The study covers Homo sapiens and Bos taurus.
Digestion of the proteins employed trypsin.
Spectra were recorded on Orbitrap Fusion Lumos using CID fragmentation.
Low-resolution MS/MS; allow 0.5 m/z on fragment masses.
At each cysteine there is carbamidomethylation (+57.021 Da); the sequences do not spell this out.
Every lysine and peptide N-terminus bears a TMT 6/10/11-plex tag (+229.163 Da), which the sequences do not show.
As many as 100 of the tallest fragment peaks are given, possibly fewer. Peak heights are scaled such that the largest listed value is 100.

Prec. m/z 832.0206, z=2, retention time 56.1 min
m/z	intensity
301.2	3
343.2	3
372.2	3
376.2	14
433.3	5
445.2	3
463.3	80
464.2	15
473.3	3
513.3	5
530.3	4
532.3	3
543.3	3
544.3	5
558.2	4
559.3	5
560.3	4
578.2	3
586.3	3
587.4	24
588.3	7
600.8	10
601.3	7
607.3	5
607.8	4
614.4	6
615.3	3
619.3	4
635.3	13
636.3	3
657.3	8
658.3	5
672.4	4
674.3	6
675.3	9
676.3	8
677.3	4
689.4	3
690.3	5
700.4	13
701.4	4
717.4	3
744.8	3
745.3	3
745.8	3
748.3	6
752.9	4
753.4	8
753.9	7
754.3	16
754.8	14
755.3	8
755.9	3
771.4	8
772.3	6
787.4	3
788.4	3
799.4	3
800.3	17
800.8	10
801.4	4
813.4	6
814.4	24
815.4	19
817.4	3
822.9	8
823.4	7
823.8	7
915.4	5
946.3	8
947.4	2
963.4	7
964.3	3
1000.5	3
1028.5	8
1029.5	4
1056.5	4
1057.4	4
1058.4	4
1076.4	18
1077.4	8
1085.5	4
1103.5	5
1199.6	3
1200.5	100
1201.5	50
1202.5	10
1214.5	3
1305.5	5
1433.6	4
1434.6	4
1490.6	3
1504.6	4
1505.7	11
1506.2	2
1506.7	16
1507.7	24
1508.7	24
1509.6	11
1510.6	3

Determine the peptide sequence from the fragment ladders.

The precursor at m/z 832.0206, charge 2+, has a neutral mass of 1662.027 Da.

y ions in order from the C-terminus, measured from water plus a proton (19.018):
y1 376.2: +357.2 = K(+229.16)
y2 463.3: +87.1 = S
y3 578.2: +114.9 = D
y4 635.3: +57.1 = G
y5 748.3: +113.0 = L/I
y7 963.4: +215.1 = a gap that fits N + T, or Q + S (order open)
y8 1076.4: +113.0 = L/I
Spacing between the final y ion and MH+: 586.6 = K(+229.16) with the terminal +229.16

The b ladder begins at 1.007 (a proton) and is read from the N-terminus:
b1 587.4: +586.4 = K(+229.16) with the terminal +229.16
b2 700.4: +113.0 = L/I
b4 915.4: +215.0 = a gap that fits N + T, or Q + S (order open)
b5 1028.5: +113.1 = L/I
b7 1200.5: +172.0 = a gap that fits A + T, or D + G (order open)
From the last b ion up to MH+ less water: 444.5 = a gap that fits K(+229.16) + S (order open)

Sequence with mass gaps: KL<gap 215.0>LGDSK. Leu and Ile weigh the same, so both are written L.

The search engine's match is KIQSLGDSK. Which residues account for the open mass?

215.0 Da is QS, whose residues add up to 215.091.
Whole peptide: calculated 1662.028 Da, measured 1662.027.

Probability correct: 99%
Fragment annotation: 376.2 (y1), 445.2 (y2-H2O), 463.3 (y2), 464.2 (y2+i), 559.3 (a1), 578.2 (y3), 587.4 (b1), 588.3 (b1+i), 600.8 (b7(2+)), 635.3 (y4), 636.3 (y4+i), 672.4 (a2), 700.4 (b2), 701.4 (b2+i), 748.3 (y5), 817.4 (y6-H2O), 822.9 (precursor-H2O(2+)), 915.4 (b4), 946.3 (y7-NH3), 947.4 (y7-NH3+i), 963.4 (y7), 964.3 (y7+i), 1028.5 (b5), 1029.5 (b5+i), 1076.4 (y8), 1077.4 (y8+i), 1200.5 (b7), 1201.5 (b7+i)